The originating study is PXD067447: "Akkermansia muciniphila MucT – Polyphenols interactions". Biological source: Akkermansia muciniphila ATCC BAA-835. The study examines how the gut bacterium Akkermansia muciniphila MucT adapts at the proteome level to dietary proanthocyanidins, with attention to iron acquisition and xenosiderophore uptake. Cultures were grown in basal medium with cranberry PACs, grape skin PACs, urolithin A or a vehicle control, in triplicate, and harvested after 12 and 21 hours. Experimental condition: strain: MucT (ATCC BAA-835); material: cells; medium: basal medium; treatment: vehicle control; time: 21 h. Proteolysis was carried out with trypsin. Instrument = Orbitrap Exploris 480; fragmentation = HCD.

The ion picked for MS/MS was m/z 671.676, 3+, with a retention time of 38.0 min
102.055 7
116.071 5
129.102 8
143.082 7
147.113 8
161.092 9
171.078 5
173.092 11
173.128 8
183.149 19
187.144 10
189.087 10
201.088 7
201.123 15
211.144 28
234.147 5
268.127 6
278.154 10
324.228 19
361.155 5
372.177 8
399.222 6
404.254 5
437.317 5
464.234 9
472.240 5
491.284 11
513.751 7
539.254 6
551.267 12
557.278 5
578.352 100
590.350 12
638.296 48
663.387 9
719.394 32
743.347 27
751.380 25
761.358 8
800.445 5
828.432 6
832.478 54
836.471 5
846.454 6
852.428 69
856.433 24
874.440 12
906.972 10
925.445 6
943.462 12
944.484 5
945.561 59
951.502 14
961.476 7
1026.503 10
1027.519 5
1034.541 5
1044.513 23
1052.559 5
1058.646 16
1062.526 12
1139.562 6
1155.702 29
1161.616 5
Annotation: 147.11 y(1), 278.15 y(2), 464.23 y(3), 551.27 y(4), 638.30 y(5), 751.38 y(6), 852.43 y(7), 951.50 y(8), 1052.56 y(9), 1139.56 y(10), 906.97 y(16)++, 201.09 b(2), 557.28 b(5), 761.36 b(7), 874.44 b(8), 961.48 b(9), 1062.53 b(10), 129.10 y(1)-H2O, 1034.54 y(9)-H2O, 539.25 b(5)-H2O, 743.35 b(7)-H2O, 372.18 b(7)-H2O++, 856.43 b(8)-H2O, 943.46 b(9)-H2O, 472.24 b(9)-H2O++, 1044.51 b(10)-H2O, 925.45 b(17)-NH3++, 102.06 a(1), 173.09 a(2), 846.45 a(8), 143.08 internal AA, 173.13 internal IS-CO, 201.12 internal IS
Candidate: EAAERFGISTVTISSWMK (firm)
From protein: Transposase IS3/IS911 family protein (Amuc_0127, B2ULS7) | Protein positions: 39-56 | Measured neutral mass: 2012.006 Da
Probably co-isolated: STPLLLEVSGLSK/2 at m/z 672.39, with 189.09 b(2), 234.15 y(2), 399.22 b(4), 404.25 y(4), 491.28 y(5), 590.35 y(6), 719.39 y(7), 832.48 y(8), 945.56 y(9), 1058.65 y(10), 1155.70 y(11)